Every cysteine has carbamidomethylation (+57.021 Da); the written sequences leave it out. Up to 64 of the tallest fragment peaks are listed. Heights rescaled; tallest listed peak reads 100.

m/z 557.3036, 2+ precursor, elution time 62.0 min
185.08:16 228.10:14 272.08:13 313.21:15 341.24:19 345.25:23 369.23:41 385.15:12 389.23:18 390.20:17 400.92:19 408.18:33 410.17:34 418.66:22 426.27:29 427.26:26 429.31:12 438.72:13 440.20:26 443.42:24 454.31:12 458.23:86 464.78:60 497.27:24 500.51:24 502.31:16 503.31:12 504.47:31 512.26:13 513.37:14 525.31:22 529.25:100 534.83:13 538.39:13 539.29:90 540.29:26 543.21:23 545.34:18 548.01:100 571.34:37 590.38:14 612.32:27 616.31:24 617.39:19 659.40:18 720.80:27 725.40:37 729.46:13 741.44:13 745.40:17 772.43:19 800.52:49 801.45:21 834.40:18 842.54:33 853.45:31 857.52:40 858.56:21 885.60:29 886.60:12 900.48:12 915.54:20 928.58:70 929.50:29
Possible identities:
1. FLQLDQPPR, 0.99
PTMs: none
Molecular formula: C51H80N14O14
Calculated monoisotopic mass: 1112.5978 Da
Neutral mass: 1112.593 Da
What each peak is:
m/z 272.08: y2
m/z 369.23: y3
m/z 389.23: b3
m/z 497.27: y4
m/z 502.31: b4
m/z 548.01: prec-H2O^2
m/z 612.32: y5
m/z 725.40: y6
m/z 745.40: b6
m/z 842.54: b7
m/z 853.45: y7

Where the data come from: Taxon: Myxococcus xanthus DK 1622. The protease here was trypsin. How were the spectra acquired? On LTQ Orbitrap Velos, using CID. The fragment scans are low resolution (about ±0.5 m/z).